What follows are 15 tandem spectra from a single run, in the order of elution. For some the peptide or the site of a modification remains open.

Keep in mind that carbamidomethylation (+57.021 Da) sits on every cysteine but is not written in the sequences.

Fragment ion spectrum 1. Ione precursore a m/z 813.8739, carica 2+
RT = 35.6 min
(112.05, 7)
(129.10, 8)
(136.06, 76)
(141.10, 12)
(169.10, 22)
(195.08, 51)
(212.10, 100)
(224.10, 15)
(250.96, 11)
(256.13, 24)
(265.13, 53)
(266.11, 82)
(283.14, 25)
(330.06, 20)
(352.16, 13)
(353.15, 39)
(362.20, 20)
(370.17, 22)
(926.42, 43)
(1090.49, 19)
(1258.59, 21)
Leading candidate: NPASPAYGQYTDASGK
Chance of being right: 90%
Molecular formula: C70H103N19O26
Cleavages seen: 5 of 15
Assignments: 212.10 -> b2 | 266.11 -> b3-NH3 | 265.13 -> b3-H2O | 195.08 -> b2-NH3 | 926.42 -> y9 | 353.15 -> b4-NH3 | 283.14 -> b3 | 256.13 -> int. PAS | 370.17 -> b4 | 169.10 -> int. PA | 362.20 -> y4 | 352.16 -> b4-H2O | 141.10 -> int. PA-CO | 129.10 -> y1-H2O

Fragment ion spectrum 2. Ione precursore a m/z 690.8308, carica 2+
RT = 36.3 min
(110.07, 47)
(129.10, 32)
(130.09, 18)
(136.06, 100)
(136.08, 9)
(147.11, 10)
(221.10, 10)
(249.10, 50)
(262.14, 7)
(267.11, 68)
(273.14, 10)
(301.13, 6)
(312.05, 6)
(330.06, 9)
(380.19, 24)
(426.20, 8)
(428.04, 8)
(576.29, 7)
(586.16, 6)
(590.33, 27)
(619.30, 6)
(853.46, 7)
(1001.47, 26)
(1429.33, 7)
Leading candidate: EHIPAEQWQDK
Chance of being right: 90%
Molecular formula: C61H89N17O20
Cleavages seen: 4 of 10
Assignments: 267.11 -> b2 | 249.10 -> b2-H2O | 110.07 -> immonium H | 129.10 -> y1-H2O | 1001.47 -> y8 | 380.19 -> b3 | 130.09 -> y1-NH3 | 147.11 -> y1 | 426.20 -> int. PAEQ | 262.14 -> y2

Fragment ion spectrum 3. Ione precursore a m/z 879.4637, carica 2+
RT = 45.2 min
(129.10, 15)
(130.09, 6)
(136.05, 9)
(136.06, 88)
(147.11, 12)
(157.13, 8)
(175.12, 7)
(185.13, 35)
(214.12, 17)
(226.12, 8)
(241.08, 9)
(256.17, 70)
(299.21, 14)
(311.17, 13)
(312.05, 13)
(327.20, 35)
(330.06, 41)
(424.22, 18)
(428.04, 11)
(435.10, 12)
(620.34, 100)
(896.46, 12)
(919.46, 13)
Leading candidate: IAAALGDNINGQPVNYK
Chance of being right: 90%
Molecular formula: C77H124N22O25
Cleavages seen: 7 of 16
Assignments: 620.34 -> y5 | 256.17 -> b3 | 327.20 -> b4 | 185.13 -> b2 | 424.22 -> y3 | 214.12 -> int. VN | 129.10 -> y1-H2O | 299.21 -> a4 | 919.46 -> y8 | 311.17 -> int. PVN | 147.11 -> y1 | 157.13 -> a2 | 226.12 -> int. QP | 130.09 -> y1-NH3

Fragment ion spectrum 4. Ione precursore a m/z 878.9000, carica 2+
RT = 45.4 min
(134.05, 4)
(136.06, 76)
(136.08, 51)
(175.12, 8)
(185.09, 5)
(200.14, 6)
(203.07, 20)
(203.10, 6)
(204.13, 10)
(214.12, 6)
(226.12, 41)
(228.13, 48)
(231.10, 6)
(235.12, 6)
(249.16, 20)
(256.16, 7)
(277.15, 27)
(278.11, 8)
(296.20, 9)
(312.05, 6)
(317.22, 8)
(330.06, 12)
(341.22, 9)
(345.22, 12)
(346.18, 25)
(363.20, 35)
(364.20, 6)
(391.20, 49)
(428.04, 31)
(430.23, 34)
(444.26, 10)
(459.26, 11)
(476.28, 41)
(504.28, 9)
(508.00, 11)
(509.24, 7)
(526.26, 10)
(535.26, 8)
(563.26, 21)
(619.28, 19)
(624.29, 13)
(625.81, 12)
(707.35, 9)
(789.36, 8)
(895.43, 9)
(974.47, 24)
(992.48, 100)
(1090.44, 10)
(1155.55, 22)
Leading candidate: GGIYLYPSTAS(+79.97)HPEGK
Chance of being right: 80%
Alternative assignments: GGIYLYPS(+79.97)TASHPEGK - 10%; GGIYLYPST(+79.97)ASHPEGK - 5%
These differ only in where the modification sits.
Assignments (first sequence): 992.48 -> y10-H3PO4 | 136.08 -> immonium Y | 391.20 -> b4 | 228.13 -> b3 | 476.28 -> a5 | 363.20 -> a4 | 430.23 -> y4 | 1155.55 -> y11-H3PO4 | 204.13 -> y2 | 895.43 -> y9-H3PO4 | 707.35 -> y7-H3PO4 | 504.28 -> b5 | 200.14 -> a3

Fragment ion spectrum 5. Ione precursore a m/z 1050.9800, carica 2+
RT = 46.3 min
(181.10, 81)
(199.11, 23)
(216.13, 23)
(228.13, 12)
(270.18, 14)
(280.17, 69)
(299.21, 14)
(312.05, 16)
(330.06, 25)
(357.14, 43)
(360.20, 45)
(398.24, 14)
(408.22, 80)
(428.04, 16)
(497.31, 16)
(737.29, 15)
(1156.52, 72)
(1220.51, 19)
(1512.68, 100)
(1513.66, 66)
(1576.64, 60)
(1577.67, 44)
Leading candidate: AGVPTVPGSDGPLTDDM(+15.99)DANR
Chance of being right: 90%
Molecular formula: C85H137N25O35S
Cleavages seen: 5 of 20
Assignments: 408.22 -> b5-H2O | 1156.52 -> y11-CH4SO | 1576.64 -> y15 | 360.20 -> y3 | 357.14 -> int. PGSD | 1220.51 -> y11 | 737.29 -> y6 | 228.13 -> b3

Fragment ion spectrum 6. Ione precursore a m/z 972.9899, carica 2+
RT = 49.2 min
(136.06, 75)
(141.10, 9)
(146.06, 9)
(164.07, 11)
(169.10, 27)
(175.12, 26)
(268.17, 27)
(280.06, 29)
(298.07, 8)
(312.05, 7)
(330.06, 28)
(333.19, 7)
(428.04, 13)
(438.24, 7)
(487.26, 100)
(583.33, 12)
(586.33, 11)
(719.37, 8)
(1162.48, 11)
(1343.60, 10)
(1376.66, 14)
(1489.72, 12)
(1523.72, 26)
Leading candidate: STPAVINNDGLNYVPTNR
Chance of being right: 90%
Molecular formula: C83H133N25O29
Cleavages seen: 4 of 17
Assignments: 487.26 -> y4 | 268.17 -> int. PAV | 175.12 -> y1 | 1376.66 -> y12 | 586.33 -> y5 | 438.24 -> b5-H2O

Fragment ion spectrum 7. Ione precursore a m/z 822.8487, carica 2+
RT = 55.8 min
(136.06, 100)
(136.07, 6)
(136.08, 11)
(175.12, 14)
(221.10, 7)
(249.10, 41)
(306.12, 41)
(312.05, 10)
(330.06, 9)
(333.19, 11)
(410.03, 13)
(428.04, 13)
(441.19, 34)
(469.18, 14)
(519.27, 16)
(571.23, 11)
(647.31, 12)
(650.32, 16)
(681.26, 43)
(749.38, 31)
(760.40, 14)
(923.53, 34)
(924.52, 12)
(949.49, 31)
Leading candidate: (-17.03)-QHGYETVVMGAS(+79.97)FR
Chance of being right: 99%
Molecular formula: C69H102N19O24PS
Cleavages seen: 4 of 13
Assignments: 681.26 -> b6-H2O | 306.12 -> b3 | 249.10 -> b2 | 441.19 -> a4 | 749.38 -> y7-H3PO4 | 949.49 -> y9-H3PO4 | 650.32 -> y6-H3PO4 | 519.27 -> y5-H3PO4 | 175.12 -> y1 | 469.18 -> b4 | 136.08 -> immonium Y | 221.10 -> a2

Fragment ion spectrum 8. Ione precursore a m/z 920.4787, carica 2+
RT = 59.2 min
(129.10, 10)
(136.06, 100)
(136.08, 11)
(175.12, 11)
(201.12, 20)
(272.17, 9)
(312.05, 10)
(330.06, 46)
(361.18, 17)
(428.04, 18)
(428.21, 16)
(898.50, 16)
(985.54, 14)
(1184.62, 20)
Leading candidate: DLQALDAQSPLIVDEGR
Chance of being right: 90%
Molecular formula: C78H130N22O29
Cleavages seen: 6 of 16
Assignments: 201.12 -> a2 | 1184.62 -> y11 | 361.18 -> y3 | 898.50 -> y8 | 428.21 -> b4 | 985.54 -> y9 | 175.12 -> y1

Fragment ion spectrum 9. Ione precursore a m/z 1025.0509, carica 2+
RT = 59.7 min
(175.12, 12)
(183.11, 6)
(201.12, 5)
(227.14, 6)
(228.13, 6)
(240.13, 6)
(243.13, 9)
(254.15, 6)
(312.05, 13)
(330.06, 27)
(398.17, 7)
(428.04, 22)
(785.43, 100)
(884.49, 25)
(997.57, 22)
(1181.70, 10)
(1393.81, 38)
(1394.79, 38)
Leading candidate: LEEGINPDALLVPQQGVTR
Chance of being right: 90%
Molecular formula: C89H149N25O30
Cleavages seen: 6 of 18
Assignments: 785.43 -> y7 | 884.49 -> y8 | 997.57 -> y9 | 175.12 -> y1 | 1181.70 -> y11 | 243.13 -> b2 | 398.17 -> int. NPDA | 183.11 -> int. VT-H2O | 228.13 -> int. IN | 201.12 -> int. VT

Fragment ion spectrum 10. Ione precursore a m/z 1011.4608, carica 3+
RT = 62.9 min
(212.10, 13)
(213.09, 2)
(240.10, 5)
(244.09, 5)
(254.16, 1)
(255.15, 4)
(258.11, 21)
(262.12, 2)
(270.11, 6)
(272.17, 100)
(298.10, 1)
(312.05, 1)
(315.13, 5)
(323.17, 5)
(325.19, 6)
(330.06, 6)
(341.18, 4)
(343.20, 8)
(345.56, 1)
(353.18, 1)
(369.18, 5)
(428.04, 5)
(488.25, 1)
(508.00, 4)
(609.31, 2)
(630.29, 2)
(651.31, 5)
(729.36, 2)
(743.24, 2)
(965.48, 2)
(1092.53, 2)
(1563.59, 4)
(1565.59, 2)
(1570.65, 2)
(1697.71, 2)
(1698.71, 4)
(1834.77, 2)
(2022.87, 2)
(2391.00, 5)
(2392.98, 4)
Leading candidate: EAGLPDGVFNVVHCSNEDAEQLYTDPR
Chance of being right: 90%
Molecular formula: C129H194N36O47S
Cleavages seen: 7 of 26
Assignments: 272.17 -> y2 | 258.11 -> b3 | 270.11 -> int. PDG | 244.09 -> int. NE | 651.31 -> y5 | 369.18 -> int. PDGV | 240.10 -> b3-H2O | 255.15 -> y2-NH3 | 1698.71 -> y14 13C | 1834.77 -> y15 | 213.09 -> int. PD | 1092.53 -> y9 | 1697.71 -> y14 | 630.29 -> int. PDGVFN | 262.12 -> int. FN | 353.18 -> b4-H2O | 488.25 -> y4 | 298.10 -> int. HC | 254.16 -> y2-H2O

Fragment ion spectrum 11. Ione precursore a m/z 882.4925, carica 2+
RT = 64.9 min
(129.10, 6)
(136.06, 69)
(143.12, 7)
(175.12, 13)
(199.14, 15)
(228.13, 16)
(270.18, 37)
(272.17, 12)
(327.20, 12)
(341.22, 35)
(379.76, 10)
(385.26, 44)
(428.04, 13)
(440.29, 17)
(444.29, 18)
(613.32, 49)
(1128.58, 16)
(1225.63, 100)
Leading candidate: VVAVGLPPEAMSLDIPR
Chance of being right: 90%
Molecular formula: C79H134N20O23S
Cleavages seen: 7 of 16
Assignments: 1225.63 -> y11 | 613.32 -> y11++ | 385.26 -> y3 | 270.18 -> b3 | 341.22 -> int. AVGL | 228.13 -> int. AVG | 1128.58 -> y10 | 199.14 -> b2 | 175.12 -> y1 | 327.20 -> int. VAVG | 272.17 -> y2

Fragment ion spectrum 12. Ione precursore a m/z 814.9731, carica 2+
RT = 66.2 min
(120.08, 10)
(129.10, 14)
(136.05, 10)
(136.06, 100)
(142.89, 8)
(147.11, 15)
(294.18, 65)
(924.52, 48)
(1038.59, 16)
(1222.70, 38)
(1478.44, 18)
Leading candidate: VTLRPLEDINAIFK
Chance of being right: 90%
Molecular formula: C75H125N19O21
Cleavages seen: 4 of 13
Assignments: 294.18 -> y2 | 924.52 -> b8 | 1222.70 -> b11 | 147.11 -> y1 | 129.10 -> y1-H2O | 120.08 -> immonium F

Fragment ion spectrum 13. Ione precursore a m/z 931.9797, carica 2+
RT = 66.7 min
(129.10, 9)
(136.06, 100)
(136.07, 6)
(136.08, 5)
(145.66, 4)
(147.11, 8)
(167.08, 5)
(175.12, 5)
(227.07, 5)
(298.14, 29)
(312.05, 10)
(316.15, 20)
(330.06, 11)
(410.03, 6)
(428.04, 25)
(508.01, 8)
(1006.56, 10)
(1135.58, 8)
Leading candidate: DSLVQNAEALQTFDALK
Chance of being right: 90%
Molecular formula: C81H131N21O29
Cleavages seen: 4 of 16
Assignments: 298.14 -> b3-H2O | 316.15 -> b3 | 1006.56 -> y9 | 129.10 -> y1-H2O | 1135.58 -> y10 | 147.11 -> y1

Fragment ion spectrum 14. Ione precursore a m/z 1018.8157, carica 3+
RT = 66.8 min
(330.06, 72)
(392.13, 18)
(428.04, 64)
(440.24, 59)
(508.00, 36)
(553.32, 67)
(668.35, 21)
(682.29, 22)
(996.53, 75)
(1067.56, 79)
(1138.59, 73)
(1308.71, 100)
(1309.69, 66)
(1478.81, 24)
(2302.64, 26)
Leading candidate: IVDDMFDTM(+15.99)YAEEGIGLAATQVDIHQR
Chance of being right: 50%
Alternative assignments: IVDDM(+15.99)FDTMYAEEGIGLAATQVDIHQR - 40%
These differ only in where the modification sits.
Assignments (first sequence): 1308.71 -> y12 | 1067.56 -> y9 | 996.53 -> y8 | 1138.59 -> y10 | 553.32 -> y4 | 440.24 -> y3 | 1478.81 -> y14 | 668.35 -> y5

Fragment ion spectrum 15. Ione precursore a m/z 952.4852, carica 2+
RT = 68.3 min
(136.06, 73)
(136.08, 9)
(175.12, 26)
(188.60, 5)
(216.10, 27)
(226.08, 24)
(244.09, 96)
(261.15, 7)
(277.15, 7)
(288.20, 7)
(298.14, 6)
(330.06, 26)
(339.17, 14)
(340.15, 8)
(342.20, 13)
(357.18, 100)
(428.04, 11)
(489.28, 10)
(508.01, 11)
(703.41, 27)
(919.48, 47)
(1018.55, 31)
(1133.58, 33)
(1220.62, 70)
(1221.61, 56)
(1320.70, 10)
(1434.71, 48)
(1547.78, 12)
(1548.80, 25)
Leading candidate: NELLDVSDVSETINSIR
Chance of being right: 99%
Molecular formula: C79H134N22O32
Cleavages seen: 10 of 16
Assignments: 357.18 -> b3 | 244.09 -> b2 | 1434.71 -> y13 | 919.48 -> y8 | 1133.58 -> y10 | 1018.55 -> y9 | 703.41 -> y6 | 216.10 -> a2 | 175.12 -> y1 | 226.08 -> b2-H2O | 339.17 -> b3-H2O | 342.20 -> int. LLD | 1547.78 -> y14 | 489.28 -> y4 | 340.15 -> b3-NH3 | 288.20 -> y2

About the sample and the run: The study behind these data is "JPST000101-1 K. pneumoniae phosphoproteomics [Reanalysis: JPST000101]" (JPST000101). The material is from Klebsiella pneumoniae. Phosphoproteomics of bacteria using a phosphopeptide enrichment protocol designed to identify over 1000 phosphopeptides from a single bacterial sample, used to define serine/threonine phosphorylation motifs. The sample: extract: phosphopeptide enrichment. Digest: trypsin. Measurements were performed with TripleTOF 5600 as the instrument.